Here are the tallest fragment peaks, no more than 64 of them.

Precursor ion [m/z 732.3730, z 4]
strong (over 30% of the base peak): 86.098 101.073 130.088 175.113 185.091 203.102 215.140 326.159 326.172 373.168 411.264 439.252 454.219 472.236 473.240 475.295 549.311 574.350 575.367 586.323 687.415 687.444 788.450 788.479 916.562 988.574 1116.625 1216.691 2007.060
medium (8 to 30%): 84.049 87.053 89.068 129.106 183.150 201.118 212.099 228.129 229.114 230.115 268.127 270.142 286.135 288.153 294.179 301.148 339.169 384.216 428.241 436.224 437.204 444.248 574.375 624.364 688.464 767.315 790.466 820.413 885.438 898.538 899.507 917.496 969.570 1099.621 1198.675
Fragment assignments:
imm(L/I): 86.098
y1-NH3: 130.088
b2-H2O: 185.091
b2: 203.102
b3-H2O: 286.135
b4-H2O: 373.168
b5-H2O: 472.236
y4: 475.295
y10-H2O(2+): 549.311
y5: 574.350
y6: 687.444
y7: 788.479
y8-H2O: 898.538
y8-NH3: 899.507
y8: 916.562
y9-H2O: 969.570
y11-H2O: 1198.675
y11: 1216.691
y18: 2007.060
Best match: TTTSVIDTTNDAQNLLTQAQTIVNTLK plus a sodium ion in place of a proton (+21.982 Da), site not determined
How sure: low, 40%
Lower-ranked matches: something unlisted (low, 60%)
Observed mass: 2925.463 Da

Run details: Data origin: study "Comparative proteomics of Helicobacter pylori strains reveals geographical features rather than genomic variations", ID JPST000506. The sample: organism: Helicobacter pylori. The peptides come from proteins digested with trypsin.